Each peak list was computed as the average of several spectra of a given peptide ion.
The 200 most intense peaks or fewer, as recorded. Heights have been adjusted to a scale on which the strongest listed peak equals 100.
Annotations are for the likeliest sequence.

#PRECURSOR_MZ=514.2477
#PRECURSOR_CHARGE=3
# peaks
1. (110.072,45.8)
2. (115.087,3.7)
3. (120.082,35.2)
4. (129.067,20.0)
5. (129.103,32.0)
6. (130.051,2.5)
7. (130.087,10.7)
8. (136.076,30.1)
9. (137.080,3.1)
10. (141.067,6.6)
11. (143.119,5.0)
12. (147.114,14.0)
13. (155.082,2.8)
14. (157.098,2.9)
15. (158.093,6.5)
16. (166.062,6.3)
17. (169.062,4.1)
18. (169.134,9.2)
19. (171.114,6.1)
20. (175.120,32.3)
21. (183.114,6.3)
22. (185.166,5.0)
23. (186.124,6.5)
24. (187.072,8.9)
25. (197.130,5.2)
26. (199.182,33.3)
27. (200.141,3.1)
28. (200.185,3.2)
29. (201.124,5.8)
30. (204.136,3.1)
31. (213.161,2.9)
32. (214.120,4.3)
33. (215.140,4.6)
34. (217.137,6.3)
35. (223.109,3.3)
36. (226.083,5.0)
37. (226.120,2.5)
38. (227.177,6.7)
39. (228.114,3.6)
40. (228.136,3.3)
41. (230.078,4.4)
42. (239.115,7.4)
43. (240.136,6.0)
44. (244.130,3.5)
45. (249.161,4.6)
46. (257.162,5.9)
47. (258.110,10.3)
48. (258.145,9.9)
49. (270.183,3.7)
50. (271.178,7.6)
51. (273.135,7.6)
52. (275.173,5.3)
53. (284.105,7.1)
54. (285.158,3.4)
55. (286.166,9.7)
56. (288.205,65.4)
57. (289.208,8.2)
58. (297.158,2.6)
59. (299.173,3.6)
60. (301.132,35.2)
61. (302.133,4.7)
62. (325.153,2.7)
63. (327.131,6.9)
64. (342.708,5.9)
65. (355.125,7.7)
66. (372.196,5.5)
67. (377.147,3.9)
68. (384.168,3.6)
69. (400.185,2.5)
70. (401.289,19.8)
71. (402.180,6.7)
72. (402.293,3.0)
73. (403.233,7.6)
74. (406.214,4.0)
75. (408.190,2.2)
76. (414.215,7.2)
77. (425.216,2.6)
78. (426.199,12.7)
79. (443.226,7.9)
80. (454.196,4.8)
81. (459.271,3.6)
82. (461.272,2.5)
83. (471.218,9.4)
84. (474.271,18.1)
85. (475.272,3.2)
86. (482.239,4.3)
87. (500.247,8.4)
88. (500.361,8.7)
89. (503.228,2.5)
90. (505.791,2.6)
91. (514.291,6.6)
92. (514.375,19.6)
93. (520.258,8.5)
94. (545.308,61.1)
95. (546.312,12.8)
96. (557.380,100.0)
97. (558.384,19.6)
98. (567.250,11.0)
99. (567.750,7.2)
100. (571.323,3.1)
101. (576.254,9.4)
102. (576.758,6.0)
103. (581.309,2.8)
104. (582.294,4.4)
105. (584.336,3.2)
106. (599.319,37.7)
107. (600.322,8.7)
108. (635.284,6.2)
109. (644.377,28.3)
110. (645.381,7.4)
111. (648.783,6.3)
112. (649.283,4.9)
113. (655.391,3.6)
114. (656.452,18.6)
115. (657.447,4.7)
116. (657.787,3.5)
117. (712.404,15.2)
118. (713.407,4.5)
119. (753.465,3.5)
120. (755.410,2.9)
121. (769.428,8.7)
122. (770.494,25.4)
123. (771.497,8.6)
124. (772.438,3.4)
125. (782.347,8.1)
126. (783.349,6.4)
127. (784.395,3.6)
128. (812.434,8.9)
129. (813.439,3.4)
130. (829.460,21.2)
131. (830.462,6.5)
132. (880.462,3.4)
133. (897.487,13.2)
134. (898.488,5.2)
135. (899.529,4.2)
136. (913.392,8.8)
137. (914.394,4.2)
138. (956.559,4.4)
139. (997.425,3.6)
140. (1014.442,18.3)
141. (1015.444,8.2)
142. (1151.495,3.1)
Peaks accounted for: 147.114 y1 +K; 275.173 y2 +Q; 406.214 y3 +M; 520.258 y4 +N; 635.284 y5 +D; 782.347 y6 +F; 913.392 y7 +M; 1014.442 y8 +T; 1151.495 y9 +H; 576.254 y9^2+; 227.177 b2 +II; 129.103 y1-18; 130.087 y1-17; 257.162 y2-18; 258.145 y2-17; 503.228 y4-17; 997.425 y8-17; 567.250 y9-18^2+; 648.783 y10-18^2+; 199.182 a2; 377.147 FDN internal; 384.168 YHT-18 internal; 402.180 YHT internal; 414.215 IYH internal; 110.072 H immonium; 120.082 F immonium; 136.076 Y immonium; 137.080 Y immonium iso1; 200.185 a2 iso1; 567.750 y9-18^2+ iso1; 576.758 y9^2+ iso1; 649.283 y10-18^2+ iso1; 783.349 y6 iso1; 914.394 y7 iso1; 1015.444 y8 iso1
Peptide call: IIYHTMFDNMQK
ID confidence: confident, 99%
Modifications: none
Calculated monoisotopic mass: 1539.7214 Da
Source protein: L(+)-tartrate dehydratase subunit alpha (ttdA, P05847)

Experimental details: Species of origin: Escherichia coli. Fragmentation by HCD.